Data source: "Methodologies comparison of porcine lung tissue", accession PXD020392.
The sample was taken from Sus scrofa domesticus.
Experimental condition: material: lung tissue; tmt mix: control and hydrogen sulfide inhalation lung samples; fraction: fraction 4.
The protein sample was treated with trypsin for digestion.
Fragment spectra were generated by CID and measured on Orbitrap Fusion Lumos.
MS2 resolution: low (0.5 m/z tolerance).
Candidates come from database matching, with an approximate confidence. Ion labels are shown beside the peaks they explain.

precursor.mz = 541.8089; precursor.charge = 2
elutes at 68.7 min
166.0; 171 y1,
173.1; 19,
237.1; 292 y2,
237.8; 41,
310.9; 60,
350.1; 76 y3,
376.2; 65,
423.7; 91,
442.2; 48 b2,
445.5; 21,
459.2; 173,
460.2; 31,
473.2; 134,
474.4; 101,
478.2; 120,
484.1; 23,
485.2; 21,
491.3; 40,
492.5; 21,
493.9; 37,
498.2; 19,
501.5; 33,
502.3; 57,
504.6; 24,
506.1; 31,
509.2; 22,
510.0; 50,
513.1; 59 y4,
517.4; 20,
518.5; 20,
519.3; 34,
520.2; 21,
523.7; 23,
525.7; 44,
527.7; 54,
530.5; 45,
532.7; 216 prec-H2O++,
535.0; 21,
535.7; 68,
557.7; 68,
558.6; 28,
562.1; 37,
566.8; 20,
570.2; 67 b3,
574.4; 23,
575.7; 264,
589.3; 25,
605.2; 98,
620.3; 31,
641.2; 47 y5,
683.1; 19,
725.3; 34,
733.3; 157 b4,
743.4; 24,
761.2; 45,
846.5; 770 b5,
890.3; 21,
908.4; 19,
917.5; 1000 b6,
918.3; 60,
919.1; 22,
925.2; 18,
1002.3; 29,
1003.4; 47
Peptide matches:
- (+229.16)-VIQYLAM(+15.99) (confidence 98%)
Modified residues: a TMT 6/10/11-plex tag on the N-terminus and oxidation on M7
Elemental formula: C47[13C]4H84N9[15N]O13S
Error: -1.1 ppm
Share of listed intensity explained: 54%
Bond coverage: 5 of 6
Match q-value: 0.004
Observed mass: 1081.603 Da